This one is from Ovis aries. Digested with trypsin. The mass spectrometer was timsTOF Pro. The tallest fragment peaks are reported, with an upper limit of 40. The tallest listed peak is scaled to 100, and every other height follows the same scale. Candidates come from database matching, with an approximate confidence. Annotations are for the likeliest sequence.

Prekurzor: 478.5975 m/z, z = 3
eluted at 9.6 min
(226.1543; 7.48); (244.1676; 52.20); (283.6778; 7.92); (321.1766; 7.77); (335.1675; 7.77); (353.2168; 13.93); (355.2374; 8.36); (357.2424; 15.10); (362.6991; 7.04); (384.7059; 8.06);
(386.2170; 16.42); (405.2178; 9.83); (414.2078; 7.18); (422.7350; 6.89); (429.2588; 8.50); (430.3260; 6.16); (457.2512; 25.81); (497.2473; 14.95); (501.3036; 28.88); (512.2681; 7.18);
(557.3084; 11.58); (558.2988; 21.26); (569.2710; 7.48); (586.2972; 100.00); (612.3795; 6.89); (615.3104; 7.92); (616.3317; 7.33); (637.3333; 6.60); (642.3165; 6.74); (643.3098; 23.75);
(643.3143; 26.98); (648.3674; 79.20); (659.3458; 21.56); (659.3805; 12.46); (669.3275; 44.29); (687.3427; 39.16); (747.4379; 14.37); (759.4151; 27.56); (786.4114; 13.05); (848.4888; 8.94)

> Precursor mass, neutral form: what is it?
Multiplying (m/z − 1.00728) by 3 gives a neutral mass of 1432.771 Da.

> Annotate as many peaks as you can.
{"y2": 244.1676, "y4": 501.3036, "y5": 648.3674, "y6": 747.4379, "y7": 848.4888, "b4": 386.2170, "b5": 457.2512, "b6": 586.2972, "b7": 687.3427, "b8": 786.4114, "y2-H2O": 226.1543, "y3-NH3": 355.2374, "b6-NH3": 569.2710, "b7-H2O": 669.3275, "b7-H2O 2+": 335.1675, "b8-H2O 2+": 384.7059, "a5": 429.2588, "a6": 558.2988, "a7": 659.3458}

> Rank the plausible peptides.
ARTGAETVFEKPK, near certain

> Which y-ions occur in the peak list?
y2, y4, y5, y6 and y7.

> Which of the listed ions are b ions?
b4, b5, b6, b7 and b8.

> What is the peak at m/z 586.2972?
m/z 586.2972 is assigned as b6, that is, the first 6 residues (ARTGAE), charge 1+.